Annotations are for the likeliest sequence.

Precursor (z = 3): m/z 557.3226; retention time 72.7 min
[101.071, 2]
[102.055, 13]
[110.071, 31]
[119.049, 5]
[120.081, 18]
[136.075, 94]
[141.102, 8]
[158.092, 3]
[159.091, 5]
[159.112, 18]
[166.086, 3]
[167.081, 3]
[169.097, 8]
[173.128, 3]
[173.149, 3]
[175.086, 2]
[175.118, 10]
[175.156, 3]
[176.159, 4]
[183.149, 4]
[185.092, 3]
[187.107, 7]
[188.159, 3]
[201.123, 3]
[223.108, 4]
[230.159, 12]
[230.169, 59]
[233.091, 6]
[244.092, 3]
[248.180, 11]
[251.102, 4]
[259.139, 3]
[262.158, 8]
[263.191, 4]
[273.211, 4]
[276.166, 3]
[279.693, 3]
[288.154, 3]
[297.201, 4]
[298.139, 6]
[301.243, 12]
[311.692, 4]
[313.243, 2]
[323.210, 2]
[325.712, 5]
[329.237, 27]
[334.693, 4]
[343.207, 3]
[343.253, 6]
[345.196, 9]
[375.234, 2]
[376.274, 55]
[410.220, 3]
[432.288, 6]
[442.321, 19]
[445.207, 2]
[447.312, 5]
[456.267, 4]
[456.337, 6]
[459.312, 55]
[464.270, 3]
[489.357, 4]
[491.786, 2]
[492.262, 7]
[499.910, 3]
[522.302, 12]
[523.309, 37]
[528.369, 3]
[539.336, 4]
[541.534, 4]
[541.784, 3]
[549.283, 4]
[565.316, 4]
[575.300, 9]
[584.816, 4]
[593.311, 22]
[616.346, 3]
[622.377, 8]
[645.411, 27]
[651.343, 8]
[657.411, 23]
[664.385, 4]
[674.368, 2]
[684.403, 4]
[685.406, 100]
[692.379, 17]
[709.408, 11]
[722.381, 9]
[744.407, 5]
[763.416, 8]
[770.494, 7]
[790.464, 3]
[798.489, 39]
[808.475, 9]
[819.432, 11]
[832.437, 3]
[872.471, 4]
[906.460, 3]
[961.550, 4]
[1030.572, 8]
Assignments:
376.274	y1
523.309	y2
262.158	y2 2+
622.377	y3
311.692	y3 2+
709.408	y4
872.471	y5
410.220	y8 3+
329.237	b1
442.321	b2
685.406	b4
798.489	b5
961.550	b6
459.312	y2-CH4SO
230.159	y2-CH4SO 2+
279.693	y3-CH4SO 2+
645.411	y4-CH4SO
692.379	y4-NH3
808.475	y5-CH4SO
539.336	b3-NH3
1030.572	b7-H2O
301.243	a1
528.369	a3
657.411	a4
770.494	a5
159.112	int SV-CO
169.097	int SV-H2O
187.107	int SV
223.108	int YS-CO
233.091	int YS-H2O
244.092	int NE
251.102	int YS
102.055	immonium E
136.075	immonium Y
230.169	cleaved tag
Candidate: (tmt)-VLNELYSVM(ox)K(tmt) [99%]
Modified residues: a TMT 6/10/11-plex tag on the N-terminus, oxidation on M9 and a TMT 6/10/11-plex tag on K10
Chemical formula: C70[13C]8H130N14[15N]2O21S
Intensity explained: 67%
Cleavages seen: 8 of 9
Source protein: SLIT-ROBO Rho GTPase-activating protein 2 (Srgap2, Q91Z67)
Location: 156-165
Protein's organism: Mus musculus
Stretches of unproven order: N3-E4

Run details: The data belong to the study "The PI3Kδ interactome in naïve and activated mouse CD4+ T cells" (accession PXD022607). Sample from Mus musculus. Conditions of this sample: material: CD4+ T cell blasts; extract: streptavidin affinity purification; mixed: p110δ-AviTag vs control pull-down, unstimulated vs TCR-stimulated. Enzymatic digestion was performed using trypsin. Fragmentation was carried out by HCD, with Q Exactive Plus as the instrument.